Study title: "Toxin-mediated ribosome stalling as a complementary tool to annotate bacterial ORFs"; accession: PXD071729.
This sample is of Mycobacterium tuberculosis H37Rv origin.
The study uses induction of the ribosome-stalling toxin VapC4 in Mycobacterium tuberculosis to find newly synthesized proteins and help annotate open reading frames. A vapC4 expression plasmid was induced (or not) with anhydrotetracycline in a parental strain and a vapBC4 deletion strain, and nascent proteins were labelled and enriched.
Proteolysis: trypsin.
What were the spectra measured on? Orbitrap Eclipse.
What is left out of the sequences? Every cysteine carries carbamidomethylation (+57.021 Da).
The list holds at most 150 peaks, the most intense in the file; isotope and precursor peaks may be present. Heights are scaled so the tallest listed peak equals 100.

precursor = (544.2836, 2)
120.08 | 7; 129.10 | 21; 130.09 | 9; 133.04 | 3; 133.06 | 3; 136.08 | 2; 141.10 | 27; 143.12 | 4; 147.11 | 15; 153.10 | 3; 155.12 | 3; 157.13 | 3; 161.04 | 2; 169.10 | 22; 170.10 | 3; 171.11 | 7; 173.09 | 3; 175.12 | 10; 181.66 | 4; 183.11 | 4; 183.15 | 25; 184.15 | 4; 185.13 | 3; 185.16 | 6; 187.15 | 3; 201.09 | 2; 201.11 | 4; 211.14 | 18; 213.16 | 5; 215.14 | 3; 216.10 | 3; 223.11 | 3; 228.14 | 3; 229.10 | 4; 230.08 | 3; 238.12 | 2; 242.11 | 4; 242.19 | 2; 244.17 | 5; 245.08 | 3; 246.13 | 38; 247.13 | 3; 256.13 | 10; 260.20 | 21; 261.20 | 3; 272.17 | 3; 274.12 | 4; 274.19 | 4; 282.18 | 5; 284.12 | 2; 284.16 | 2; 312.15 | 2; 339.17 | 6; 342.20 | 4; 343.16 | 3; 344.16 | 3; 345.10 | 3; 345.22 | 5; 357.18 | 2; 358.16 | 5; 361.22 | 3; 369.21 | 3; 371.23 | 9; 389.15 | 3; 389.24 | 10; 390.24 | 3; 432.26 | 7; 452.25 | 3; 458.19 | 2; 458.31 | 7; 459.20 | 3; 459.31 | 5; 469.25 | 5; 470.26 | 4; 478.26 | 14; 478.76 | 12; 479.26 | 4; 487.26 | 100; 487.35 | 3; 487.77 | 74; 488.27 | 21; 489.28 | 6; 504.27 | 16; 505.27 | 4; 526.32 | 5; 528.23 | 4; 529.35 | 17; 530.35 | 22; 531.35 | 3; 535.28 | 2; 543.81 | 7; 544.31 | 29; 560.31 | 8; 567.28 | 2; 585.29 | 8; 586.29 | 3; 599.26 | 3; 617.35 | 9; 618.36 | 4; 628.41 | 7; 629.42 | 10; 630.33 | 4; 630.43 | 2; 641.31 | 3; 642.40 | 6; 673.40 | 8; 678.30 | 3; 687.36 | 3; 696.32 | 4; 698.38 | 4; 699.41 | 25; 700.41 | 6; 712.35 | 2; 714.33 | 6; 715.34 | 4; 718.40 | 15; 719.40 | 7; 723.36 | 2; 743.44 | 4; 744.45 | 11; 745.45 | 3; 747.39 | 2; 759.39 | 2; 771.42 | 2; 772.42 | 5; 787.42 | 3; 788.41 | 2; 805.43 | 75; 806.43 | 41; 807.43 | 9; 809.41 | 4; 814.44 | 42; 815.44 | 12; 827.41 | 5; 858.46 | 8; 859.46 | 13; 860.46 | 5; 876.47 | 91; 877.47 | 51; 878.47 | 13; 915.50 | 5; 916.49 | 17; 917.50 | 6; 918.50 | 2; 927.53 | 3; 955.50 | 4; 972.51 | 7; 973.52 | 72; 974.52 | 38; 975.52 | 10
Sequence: CIDGPLASVR
Reliability: 90%
Modified residues: only the fixed ones
Elemental formula: C45H78N14O15S
Error: +3.2 ppm
Precursor neutral mass: 1086.553 Da
Stretches of unproven order: P5-L6
Fragment annotation: a1 = 133.04, y1 = 175.12, a2 = 246.13, a2 iso1 = 247.13, b2 = 274.12, y2 = 274.19, y3 = 361.22, b3 = 389.15, y4 = 432.26, precursor-H2O^2 = 535.28, y6 = 642.40, y7 = 699.41, y7 iso1 = 700.41, y8 = 814.44, y8 iso1 = 815.44, y9 = 927.53
Further peaks fit a co-eluting peptide: LGGDDVALAVR/2 at m/z 543.30, with b2 = 171.11, b3 = 228.14, b4 = 343.16, y3 = 345.22, b5 = 458.19, y4 = 458.31, y5 = 529.35, y6 = 628.41, y7 = 743.44, y9 = 915.50, y10 = 972.51